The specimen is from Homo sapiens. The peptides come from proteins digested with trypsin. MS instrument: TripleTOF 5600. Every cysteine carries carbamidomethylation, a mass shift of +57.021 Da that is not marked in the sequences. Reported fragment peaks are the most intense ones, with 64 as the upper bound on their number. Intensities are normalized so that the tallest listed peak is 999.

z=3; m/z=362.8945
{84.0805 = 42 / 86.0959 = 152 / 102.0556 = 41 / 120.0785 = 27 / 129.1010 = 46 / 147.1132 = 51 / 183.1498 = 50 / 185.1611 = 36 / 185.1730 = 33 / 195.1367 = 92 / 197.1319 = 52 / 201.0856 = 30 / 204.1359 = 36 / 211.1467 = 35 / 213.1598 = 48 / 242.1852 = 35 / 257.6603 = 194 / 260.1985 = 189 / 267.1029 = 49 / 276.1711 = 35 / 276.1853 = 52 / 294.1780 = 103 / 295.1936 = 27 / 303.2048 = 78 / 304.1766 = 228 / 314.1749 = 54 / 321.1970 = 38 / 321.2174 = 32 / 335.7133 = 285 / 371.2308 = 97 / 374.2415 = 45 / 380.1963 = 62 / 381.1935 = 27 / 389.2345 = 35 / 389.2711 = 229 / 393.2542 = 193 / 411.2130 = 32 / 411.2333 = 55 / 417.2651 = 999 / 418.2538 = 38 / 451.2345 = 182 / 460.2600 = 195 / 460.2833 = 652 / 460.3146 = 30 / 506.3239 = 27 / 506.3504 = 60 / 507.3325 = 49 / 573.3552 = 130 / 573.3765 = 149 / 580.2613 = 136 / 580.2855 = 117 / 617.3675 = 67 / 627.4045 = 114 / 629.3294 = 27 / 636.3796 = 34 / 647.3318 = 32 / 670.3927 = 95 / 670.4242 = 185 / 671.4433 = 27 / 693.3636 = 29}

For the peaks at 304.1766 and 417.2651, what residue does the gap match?
It works out to 113.0885, which fits leucine or isoleucine (L/I) (residue mass 113.0841).

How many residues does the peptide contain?
9 residues.

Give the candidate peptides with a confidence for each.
{"RFIPLAELK": "secure"}

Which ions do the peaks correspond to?
ion	m/z
b3	417.2651
y4	460.2833
y6^2+	335.7133
a3	389.2711
b2	304.1766
b4^2+	257.6603
y2	260.1985
y6	670.4242
immonium L/I	86.0959
y5	573.3552
b5	627.4045
y3-H2O	371.2308
int. LAE	314.1749
a2	276.1853
y1	147.1132
int. IP-CO	183.1498
immonium K-NH3	84.0805
immonium E	102.0556
y3	389.2345
int. IP	211.1467
immonium F	120.0785

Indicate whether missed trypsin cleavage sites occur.
Cleavage was missed after R1, for a total of 1.

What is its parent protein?
Thymocyte nuclear protein 1 (THYN1, Q9P016), residues 171 to 179.

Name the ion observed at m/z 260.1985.
The peak at m/z 260.1985 is y2: the last 2 residues (LK), charge 1+.